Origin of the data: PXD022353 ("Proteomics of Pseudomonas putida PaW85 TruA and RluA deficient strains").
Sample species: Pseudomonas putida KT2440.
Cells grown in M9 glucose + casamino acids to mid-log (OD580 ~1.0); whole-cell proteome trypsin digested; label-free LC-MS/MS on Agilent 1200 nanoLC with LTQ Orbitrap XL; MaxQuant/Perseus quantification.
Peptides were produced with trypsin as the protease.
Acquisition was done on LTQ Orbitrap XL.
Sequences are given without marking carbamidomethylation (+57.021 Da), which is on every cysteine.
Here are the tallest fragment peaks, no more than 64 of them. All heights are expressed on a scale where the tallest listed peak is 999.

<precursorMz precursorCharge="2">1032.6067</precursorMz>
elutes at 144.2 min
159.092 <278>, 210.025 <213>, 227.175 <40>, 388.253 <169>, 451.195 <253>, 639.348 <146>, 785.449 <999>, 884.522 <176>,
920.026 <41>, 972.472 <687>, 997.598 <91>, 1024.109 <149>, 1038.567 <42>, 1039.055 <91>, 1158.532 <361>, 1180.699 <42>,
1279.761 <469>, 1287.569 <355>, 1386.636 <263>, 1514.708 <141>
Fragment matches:
y(4) 388.253
y(8) 785.449
y(9) +V 884.522
y(10) +L 997.598
b(2) +IL 227.175
b(10) 1180.699
b(11) +V 1279.761
precursor-NH3++ 1024.109
Top candidate: ILLNNEELKLVPGKDGALK
Match confidence: fairly high
Next best: none
Mods: none; Molecular formula: C93H162N24O28; Intensity explained: 43%; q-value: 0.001; From protein: Histidine lysine / arginine / ornithine ABC transporter-ATP binding subunit (hisP, Q88EI0); Protein positions: 60-78; Taxon: Pseudomonas putida; Order taken from the database: L3-K9, P12-D15, G16-K19